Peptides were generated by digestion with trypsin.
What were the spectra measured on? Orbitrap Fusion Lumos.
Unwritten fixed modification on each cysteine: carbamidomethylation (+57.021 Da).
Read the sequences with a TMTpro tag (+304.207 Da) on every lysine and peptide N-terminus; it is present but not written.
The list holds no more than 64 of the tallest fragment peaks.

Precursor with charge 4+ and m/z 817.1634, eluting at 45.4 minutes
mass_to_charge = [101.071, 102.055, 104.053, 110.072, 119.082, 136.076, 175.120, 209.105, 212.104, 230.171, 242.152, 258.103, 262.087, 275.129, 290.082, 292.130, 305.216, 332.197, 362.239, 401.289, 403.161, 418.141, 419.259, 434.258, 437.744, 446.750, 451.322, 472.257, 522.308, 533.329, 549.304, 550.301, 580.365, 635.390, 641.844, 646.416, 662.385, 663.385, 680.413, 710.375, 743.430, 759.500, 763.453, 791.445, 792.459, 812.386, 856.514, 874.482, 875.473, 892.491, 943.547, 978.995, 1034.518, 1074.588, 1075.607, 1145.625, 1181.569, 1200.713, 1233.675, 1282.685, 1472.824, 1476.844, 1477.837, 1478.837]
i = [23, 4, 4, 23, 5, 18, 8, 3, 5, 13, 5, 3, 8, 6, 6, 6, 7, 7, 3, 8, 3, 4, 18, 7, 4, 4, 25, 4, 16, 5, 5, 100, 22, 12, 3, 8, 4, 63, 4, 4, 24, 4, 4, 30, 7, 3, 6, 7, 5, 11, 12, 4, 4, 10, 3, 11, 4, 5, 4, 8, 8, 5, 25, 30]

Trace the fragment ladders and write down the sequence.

The 4+ precursor at m/z 817.1634 corresponds to a neutral mass of 3264.624 Da.

y ladder as read from the C-terminus, with water plus a proton (19.018) as the base:
y1 451.322: +432.304 = K(+304.21)
y2 580.365: +129.043 = E
y3 743.430: +163.065 = Y
y4 856.514: +113.084 = L/I
y5 943.547: +87.033 = S
y6 1074.588: +131.041 = M
y7 1145.625: +71.037 = A
y8 1282.685: +137.060 = H
Remaining mass between the last y ion and MH+: 1982.95 = an open gap

Stepping through the b ions from the N-terminus, beginning from a proton (1.007):
b1 362.239: +361.232 = G with the terminal +304.21
b2 419.259: +57.020 = G
b3 550.301: +131.042 = M
b4 663.385: +113.084 = L/I
b5 791.445: +128.060 = Q
b6 892.491: +101.046 = T
b8 1181.569: +289.078 = maybe C(+57.02) + E; order not shown

The complement of y 1282.685 lies 802.39 from b 1181.569: an open gap

From these steps alone: GGMLQT[289.078 Da][802.39 Da]HAMSLYEK. Leu and Ile weigh the same, so both are written L.

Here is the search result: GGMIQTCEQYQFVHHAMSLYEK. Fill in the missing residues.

289.078: C(cam)E, 289.073 by calculation
802.39: QYQFVH, 802.376 by calculation
Its calculated mass is 3264.602 Da, and the precursor gives 3264.624.

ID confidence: high, 99%
Annotated peaks: b3 = 550.301, b4 = 663.385, b5 = 791.445, y1 = 451.322, y3 = 743.430, Imm-Q = 101.071, Imm-H = 110.072, y2 = 580.365, b2 = 419.259, Imm-Y = 136.076, a3 = 522.308, y5 = 943.547, a4 = 635.390, y7 = 1145.625, b6 = 892.491, y6 = 1074.588, internal-TC = 262.087, y8 = 1282.685, whole tag = 305.216, b6-H2O = 874.482, y4 = 856.514, internal-QY = 292.130, internal-CE = 290.082, internal-HH = 275.129, internal-IQ = 242.152, b6-NH3 = 875.473, Imm-M = 104.053, internal-CEQ = 418.141, y9++ = 710.375, Imm-E = 102.055, b8 = 1181.569, a5 = 763.453, b7-H2O = 1034.518, b1 = 362.239, y8++ = 641.844, internal-HA = 209.105